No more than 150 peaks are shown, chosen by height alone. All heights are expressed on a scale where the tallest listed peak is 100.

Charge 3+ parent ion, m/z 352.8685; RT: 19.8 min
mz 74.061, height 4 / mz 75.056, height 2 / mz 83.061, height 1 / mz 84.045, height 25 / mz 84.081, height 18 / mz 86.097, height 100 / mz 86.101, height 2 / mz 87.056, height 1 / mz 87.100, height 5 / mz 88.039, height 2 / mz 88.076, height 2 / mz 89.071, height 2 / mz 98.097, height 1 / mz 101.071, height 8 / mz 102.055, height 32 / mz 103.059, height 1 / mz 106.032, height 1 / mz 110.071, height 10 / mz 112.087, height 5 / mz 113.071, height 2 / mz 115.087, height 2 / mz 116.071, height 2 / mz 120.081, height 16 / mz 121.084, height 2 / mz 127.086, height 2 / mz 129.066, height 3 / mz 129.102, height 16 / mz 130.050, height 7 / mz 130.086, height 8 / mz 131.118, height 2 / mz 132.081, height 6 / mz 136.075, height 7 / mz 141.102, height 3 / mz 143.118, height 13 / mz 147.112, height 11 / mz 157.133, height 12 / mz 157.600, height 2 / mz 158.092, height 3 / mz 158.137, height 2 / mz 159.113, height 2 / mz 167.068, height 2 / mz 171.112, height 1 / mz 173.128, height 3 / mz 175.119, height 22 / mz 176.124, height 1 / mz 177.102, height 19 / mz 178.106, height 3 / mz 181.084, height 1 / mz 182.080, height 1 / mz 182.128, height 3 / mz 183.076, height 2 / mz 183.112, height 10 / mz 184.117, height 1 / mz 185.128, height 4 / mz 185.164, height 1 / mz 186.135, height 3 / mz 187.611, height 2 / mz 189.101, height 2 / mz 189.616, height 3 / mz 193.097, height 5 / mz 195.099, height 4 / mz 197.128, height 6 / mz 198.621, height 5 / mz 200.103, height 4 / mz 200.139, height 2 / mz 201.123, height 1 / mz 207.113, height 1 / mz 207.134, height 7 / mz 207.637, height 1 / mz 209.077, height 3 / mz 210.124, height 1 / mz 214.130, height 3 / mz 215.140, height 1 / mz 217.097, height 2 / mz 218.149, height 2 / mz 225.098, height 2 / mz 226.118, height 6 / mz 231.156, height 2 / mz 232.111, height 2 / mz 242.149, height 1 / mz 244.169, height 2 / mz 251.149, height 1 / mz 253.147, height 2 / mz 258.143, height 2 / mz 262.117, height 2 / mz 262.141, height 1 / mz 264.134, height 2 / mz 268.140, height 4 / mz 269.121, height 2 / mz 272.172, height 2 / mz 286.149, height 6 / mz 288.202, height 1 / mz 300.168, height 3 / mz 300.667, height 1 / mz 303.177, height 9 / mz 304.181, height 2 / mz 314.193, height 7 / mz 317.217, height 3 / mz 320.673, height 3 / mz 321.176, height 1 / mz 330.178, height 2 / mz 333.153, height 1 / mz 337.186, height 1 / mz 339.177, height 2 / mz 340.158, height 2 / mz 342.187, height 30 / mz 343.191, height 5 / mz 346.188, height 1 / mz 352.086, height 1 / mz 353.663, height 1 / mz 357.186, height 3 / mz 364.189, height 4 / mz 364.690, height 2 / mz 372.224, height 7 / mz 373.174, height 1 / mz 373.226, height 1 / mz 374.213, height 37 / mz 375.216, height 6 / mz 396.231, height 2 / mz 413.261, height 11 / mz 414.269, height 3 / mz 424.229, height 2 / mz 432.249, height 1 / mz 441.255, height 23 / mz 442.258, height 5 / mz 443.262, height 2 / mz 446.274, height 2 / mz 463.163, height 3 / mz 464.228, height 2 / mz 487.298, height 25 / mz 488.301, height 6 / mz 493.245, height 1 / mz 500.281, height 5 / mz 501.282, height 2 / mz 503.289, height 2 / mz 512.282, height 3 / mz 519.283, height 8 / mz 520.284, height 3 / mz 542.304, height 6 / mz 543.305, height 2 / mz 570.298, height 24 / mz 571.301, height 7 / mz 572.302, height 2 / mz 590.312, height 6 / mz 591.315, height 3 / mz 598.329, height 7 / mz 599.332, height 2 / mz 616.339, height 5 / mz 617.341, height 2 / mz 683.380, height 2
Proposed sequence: [Carbamidomethyl]-RQVEIAQR
Estimated confidence: probable
Calculated monoisotopic mass: 1055.5836 Da | Explained intensity: 56% | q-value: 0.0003 | Neutral mass: 1055.584 Da | Stretches of unproven order: none
Fragment assignments:
imm E-H2O	84.045
imm L/I	86.097
imm L/I isotope	87.100
imm Q	101.071
imm E	102.055
imm E isotope	103.059
imm R-NH3	112.087
int. IA-CO	157.133
y1-NH3	158.092
int. IA-CO isotope	158.137
y1	175.119
y1 isotope	176.124
int. IA	185.128
a1	186.135
y3++	187.611
int. AQ	200.103
b1	214.130
y2-NH3	286.149
y2	303.177
y2 isotope	304.181
a2	314.193
b2	342.187
b2 isotope	343.191
y3-NH3	357.186
y3	374.213
y3 isotope	375.216
a3	413.261
b3-NH3	424.229
b3	441.255
b3 isotope	442.258
b3 2nd isotope	443.262
y4	487.298
y4 isotope	488.301
a4	542.304
a4 isotope	543.305
b4	570.298
b4 isotope	571.301
b4 2nd isotope	572.302
y5-H2O	598.329
y5-H2O isotope	599.332
y5	616.339
y5 isotope	617.341
b5	683.380

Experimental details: Sample details: material: liver. Digest: trypsin. MS2 fragmentation method: HCD.